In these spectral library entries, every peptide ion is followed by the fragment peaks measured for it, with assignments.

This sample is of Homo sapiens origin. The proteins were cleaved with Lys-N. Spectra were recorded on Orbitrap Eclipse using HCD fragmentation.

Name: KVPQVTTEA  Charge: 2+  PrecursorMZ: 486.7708
120.081;88 127.086;201 129.102;1000 130.050;59
136.076;92 147.076;49 155.082;36 175.119;109
183.149;66 185.093;80 186.124;36 201.087;421 [y_2-H2O]
203.103;65 210.159;47 [b_2-H2O] 219.097;120 [y_2] 226.118;280
228.170;143 [b_2] 229.034;81 231.097;136 240.170;287
257.196;37 314.136;41 314.869;33 318.197;42 [b_6-H2O++]
325.186;301 [int(VPQ)] 359.717;111 368.721;75 [b_7-H2O++] 385.545;85
385.877;71 386.209;64 408.220;60 426.233;166 [int(PQVT)]
429.722;56 436.262;35 453.283;118 [b_4] 464.243;47
472.271;75 491.259;62 509.272;129 522.787;242
527.287;67 552.349;93 [b_5] 569.302;44 569.791;84
577.814;78 578.308;229 583.329;47 586.817;720
635.383;53 [b_6-H2O] 638.312;61 643.365;155 653.399;48 [b_6]
656.326;94 [int(PQVTTE)] 657.318;33 691.334;34 723.395;38
726.456;48 [a_7] 736.441;145 [b_7-H2O] 737.423;58 [b_7-NH3] 745.375;85 [y_7]
746.368;42 754.447;91 [b_7] 855.490;39 [a_8] 883.486;71 [b_8]
Confidence in the match: 0.99

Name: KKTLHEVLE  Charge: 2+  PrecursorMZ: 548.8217
123.420;64 129.102;1000 130.051;94 [y_1-H2O] 146.129;84
148.061;426 [y_1] 185.164;91 [int(VL-CO)] 201.123;77 213.161;79 [int(VL)]
229.023;290 257.196;99 [b_2] 261.143;539 [y_2] 267.108;138 [int(HE)]
355.219;108 360.707;195 [b_6-NH3++] 366.175;84 [int(HEV)] 369.219;469 [b_6++]
380.195;64 [int(LHE)] 396.243;121 404.752;364 410.241;336 [b_7-NH3++]
418.750;841 [b_7++] 425.762;207 452.786;102 461.296;213
466.787;95 [b_8-NH3++] 475.296;533 [b_8++] 481.238;132 [int(TLHE)] 516.912;86
551.833;64 580.310;208 608.388;235 [b_5] 626.314;141 [y_5]
693.385;91 708.404;208 737.432;274 [b_6] 766.441;131
767.437;164 808.500;147 [a_7] 818.478;81 [b_7-H2O] 819.471;82 [b_7-NH3]
821.500;103 822.461;78 836.498;536 [b_7] 840.439;107 [y_7]
945.364;69 949.582;161 [b_8] 968.540;111 [y_8]
Confidence in the match: 0.99